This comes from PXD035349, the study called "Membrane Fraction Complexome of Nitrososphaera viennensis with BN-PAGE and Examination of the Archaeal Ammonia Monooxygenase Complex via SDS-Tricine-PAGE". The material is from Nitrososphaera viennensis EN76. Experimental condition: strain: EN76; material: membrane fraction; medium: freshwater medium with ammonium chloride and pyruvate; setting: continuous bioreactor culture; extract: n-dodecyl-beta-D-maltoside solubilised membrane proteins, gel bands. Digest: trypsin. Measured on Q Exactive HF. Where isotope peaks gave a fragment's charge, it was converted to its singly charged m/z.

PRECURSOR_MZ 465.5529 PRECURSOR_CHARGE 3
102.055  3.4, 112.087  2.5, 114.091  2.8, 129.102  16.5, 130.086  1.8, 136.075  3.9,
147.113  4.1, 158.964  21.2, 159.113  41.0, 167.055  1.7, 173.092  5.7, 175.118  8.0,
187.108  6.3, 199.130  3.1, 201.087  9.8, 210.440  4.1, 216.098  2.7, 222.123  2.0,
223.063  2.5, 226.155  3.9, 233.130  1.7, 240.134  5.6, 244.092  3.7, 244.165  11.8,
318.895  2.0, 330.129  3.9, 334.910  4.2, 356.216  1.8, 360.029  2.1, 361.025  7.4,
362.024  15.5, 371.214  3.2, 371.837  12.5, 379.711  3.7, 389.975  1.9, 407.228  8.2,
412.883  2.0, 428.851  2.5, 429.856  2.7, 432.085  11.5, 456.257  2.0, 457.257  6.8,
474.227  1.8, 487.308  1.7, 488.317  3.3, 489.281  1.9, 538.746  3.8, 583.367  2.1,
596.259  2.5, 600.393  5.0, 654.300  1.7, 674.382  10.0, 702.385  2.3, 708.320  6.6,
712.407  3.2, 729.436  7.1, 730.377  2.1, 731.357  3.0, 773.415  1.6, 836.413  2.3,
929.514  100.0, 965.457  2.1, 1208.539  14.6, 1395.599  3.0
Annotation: 147.113 y1 +K | 244.165 y2 +P | 407.228 y3 +Y | 708.320 y6 +DAD | 836.413 y7 +K | 965.457 y8 +E | 1208.539 y10 +NE | 187.108 b2 +SV | 129.102 y1-H2O | 130.086 y1-NH3 | 226.155 y2-H2O | 474.227 y8-H2O 2+ | 538.746 y9-H2O 2+ | 596.259 y10-NH3 2+ | 159.113 a2 | 102.055 immonium E | 136.075 immonium Y
Matches:
1) SVNEEKDADYPK (0.99)
Monoisotopic mass: 1393.6361 Da; Mass error: +0.5 ppm; Intensity explained: 30%; Backbone bonds with an ion: 7 of 11; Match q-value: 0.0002; Species: Nitrososphaera viennensis; Measured neutral mass: 1393.637 Da